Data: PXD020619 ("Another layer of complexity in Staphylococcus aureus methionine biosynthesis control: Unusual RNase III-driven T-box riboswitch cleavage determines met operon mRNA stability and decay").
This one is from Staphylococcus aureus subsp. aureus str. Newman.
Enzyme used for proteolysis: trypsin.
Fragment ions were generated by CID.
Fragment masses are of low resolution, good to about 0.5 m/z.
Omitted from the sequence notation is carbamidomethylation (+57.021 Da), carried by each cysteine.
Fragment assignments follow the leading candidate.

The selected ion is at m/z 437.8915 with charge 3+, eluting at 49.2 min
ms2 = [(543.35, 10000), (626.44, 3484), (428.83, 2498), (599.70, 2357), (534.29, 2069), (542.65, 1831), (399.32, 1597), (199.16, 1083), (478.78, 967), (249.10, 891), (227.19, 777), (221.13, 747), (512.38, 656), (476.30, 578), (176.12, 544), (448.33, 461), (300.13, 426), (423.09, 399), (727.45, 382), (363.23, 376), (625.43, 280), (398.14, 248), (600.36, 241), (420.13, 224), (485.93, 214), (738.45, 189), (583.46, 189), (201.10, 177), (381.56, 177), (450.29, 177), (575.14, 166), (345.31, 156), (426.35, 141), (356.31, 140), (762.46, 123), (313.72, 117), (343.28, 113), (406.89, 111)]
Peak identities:
* 300.13 = y5++
* 478.78 = y8++
* 543.35 = y9++
* 599.70 = y10++
* 227.19 = b2
* 534.29 = y9-H2O++
* 199.16 = a2
Top hit: LLEGHYPDTTR(+10.01) (confidence 99%)
Modifications: a heavy SILAC label on R11; Elemental formula: C51[13C]6H88N12[15N]4O19; Precursor neutral mass: 1310.653 Da